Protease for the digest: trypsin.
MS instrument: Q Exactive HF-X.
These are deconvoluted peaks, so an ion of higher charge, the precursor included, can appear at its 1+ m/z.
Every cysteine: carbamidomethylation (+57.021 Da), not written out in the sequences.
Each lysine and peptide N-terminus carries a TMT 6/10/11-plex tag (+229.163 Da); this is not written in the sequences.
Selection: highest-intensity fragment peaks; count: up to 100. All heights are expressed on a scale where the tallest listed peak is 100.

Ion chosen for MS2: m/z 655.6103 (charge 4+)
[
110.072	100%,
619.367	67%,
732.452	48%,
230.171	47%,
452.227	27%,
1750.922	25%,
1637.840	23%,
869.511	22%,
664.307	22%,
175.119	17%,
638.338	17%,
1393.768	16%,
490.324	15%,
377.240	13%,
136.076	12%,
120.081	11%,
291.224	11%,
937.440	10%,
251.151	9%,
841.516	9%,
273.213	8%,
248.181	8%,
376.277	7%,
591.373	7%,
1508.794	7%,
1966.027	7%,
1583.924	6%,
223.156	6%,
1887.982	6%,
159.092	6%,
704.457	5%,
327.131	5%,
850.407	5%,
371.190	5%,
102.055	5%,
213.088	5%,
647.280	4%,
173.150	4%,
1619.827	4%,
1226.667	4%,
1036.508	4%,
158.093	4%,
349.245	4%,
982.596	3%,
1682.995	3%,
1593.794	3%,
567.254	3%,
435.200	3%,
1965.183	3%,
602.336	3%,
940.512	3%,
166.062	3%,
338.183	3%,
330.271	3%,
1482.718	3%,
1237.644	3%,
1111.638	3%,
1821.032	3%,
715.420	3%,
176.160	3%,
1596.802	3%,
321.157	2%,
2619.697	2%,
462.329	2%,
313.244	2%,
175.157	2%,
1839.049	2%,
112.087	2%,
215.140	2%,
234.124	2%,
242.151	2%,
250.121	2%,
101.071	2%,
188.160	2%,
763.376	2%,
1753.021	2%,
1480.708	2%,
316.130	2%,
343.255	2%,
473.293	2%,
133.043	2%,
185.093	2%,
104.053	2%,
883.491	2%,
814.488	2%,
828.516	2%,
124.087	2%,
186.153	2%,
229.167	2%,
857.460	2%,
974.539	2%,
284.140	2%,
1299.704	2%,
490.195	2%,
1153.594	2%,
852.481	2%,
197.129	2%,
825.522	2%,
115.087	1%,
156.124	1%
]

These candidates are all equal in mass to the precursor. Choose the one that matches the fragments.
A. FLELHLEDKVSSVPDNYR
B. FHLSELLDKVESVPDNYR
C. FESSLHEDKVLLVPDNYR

A fits best. b and y ions matched: 24 for A, 8 for B and 7 for C.

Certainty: 0.99
Annotated peaks:
* 102.055 = immonium E
* 110.072 = immonium H
* 112.087 = immonium R-NH3
* 120.081 = immonium F
* 136.076 = immonium Y
* 158.093 = y1-NH3
* 175.119 = y1
* 185.093 = int PD-CO
* 197.129 = int VP
* 213.088 = int PD
* 223.156 = int LH-CO
* 230.171 = cleaved tag
* 251.151 = int LH
* 321.157 = y2-NH3
* 327.131 = int PDN
* 338.183 = y2
* 349.245 = a1
* 377.240 = b1
* 435.200 = y3-NH3
* 452.227 = y3
* 462.329 = a2
* 473.293 = int DK
* 490.195 = int PDNY
* 490.324 = b2
* 567.254 = y4
* 591.373 = a3
* 602.336 = int EDK
* 619.367 = b3
* 647.280 = y5-NH3
* 664.307 = y5
* 704.457 = a4
* 715.420 = int LEDK
* 732.452 = b4
* 763.376 = y6
* 841.516 = a5
* 850.407 = y7
* 869.511 = b5
* 937.440 = y8
* 982.596 = b6
* 1036.508 = y9
* 1111.638 = b7
* 1226.667 = b8
* 1393.768 = y10
* 1508.794 = y11
* 1583.924 = b9
* 1619.827 = y12-H2O
* 1637.840 = y12
* 1682.995 = b10
* 1750.922 = y13
* 1839.049 = b12-H2O
* 1887.982 = y14